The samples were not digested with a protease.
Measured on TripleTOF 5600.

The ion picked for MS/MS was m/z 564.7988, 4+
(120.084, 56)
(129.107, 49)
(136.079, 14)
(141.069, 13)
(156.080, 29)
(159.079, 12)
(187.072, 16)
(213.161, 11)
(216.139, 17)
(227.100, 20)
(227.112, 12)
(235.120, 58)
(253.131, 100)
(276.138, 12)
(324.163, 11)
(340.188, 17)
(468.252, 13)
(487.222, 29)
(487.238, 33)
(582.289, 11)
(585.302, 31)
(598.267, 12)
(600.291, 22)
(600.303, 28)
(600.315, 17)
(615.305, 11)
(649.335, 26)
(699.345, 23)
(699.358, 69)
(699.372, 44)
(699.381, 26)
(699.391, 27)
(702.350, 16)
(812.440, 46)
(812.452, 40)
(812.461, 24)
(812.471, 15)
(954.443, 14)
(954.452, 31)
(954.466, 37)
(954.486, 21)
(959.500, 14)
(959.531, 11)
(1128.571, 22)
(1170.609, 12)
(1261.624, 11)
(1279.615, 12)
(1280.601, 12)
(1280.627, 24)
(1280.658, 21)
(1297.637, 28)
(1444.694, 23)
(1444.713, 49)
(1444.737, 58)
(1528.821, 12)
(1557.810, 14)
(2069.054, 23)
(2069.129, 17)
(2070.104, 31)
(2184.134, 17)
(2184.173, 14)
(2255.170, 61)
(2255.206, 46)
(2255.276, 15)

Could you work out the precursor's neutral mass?
In daltons, 2255.166, from (m/z − 1.00728) × 4.

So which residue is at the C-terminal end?
Histidine, i.e. H.

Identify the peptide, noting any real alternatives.
ADDGKIVIFQSKPEIQYAPH
Confidence: 99%
Other candidates: n/a

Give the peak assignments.
253.131 [y2] | 235.120 [y2-18] | 1444.713 [y12] | 812.440 [b15-18^2+] | 699.372 [b7] | 812.452 [b8] | 954.466 [y8] | 2070.104 [y18] | 585.302 [y10^2+] | 487.222 [b5] | 600.303 [b6] | 1297.637 [y11] | 649.335 [y11^2+] | 1280.627 [y11-17] | 340.188 [PEI internal] | 187.072 [b2] | 702.350 [PEIQYA internal] | 1557.810 [y13] | 1528.821 [b14] | 598.267 [y5-17] | 159.079 [a2] | 959.531 [b9] | 324.163 [y3] | 582.289 [b6-18]